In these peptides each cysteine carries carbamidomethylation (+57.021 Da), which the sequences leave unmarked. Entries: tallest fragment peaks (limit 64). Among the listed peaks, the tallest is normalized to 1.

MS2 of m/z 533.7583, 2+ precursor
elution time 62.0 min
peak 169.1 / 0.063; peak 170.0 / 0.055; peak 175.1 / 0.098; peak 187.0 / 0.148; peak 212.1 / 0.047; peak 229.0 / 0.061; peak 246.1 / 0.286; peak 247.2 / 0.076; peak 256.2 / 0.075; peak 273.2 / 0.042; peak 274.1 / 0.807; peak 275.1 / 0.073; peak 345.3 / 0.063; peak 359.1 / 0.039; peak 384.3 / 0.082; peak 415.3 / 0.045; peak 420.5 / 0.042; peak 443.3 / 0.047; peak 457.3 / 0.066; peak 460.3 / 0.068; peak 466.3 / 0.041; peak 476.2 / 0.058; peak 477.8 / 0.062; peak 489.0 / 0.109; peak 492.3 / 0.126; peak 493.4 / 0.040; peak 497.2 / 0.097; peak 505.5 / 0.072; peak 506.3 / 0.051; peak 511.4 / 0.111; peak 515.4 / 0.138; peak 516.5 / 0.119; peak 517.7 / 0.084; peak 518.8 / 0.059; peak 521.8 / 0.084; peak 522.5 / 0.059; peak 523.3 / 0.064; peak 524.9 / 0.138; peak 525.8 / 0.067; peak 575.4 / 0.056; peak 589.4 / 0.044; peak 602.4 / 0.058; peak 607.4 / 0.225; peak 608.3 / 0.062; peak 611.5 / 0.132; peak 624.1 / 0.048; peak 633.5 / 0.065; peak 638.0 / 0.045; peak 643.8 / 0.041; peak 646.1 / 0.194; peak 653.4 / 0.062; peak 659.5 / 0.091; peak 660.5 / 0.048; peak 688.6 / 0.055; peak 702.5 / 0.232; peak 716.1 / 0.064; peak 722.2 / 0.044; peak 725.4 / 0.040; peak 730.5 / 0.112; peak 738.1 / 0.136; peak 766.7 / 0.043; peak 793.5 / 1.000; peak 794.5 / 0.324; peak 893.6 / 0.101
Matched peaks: y1 +R at 175.1, y3 +AV at 345.3, y4 +F at 492.3, y5 +D at 607.4, y6 +W at 793.5, b3 +SWW at 460.3, b4 +D at 575.4, b5 +F at 722.2, y5-H2O at 589.4, a2 at 246.1, b2 or y2 at 274.1, precursor-H2O^2 at 524.9, y4 M+1 at 493.4, y5 M+1 at 608.3, y6 M+1 at 794.5
Sequence: SWWDFAVR 99%
Formula: C52H67N13O12; Share of listed intensity explained: 47%; Bond coverage: 5 of 7; From protein: REH2 DRSM domain-containing protein (Tb11.0320, Q4FKH6); Residues: 871-878; Organism: Trypanosoma brucei; Neutral mass: 1065.502 Da; Residues the ladder does not order: S1-W2, A6-V7

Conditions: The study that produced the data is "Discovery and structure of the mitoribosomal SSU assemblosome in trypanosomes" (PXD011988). Organism of origin: Trypanosoma brucei brucei TREU927. Recorded for this sample: strain: TREU927; material: affinity-purified mitoribosomal small subunit assembly intermediate. Protein cleavage by trypsin. The instrument was LTQ Orbitrap Elite. Expect fragment mass errors of up to 0.5 m/z.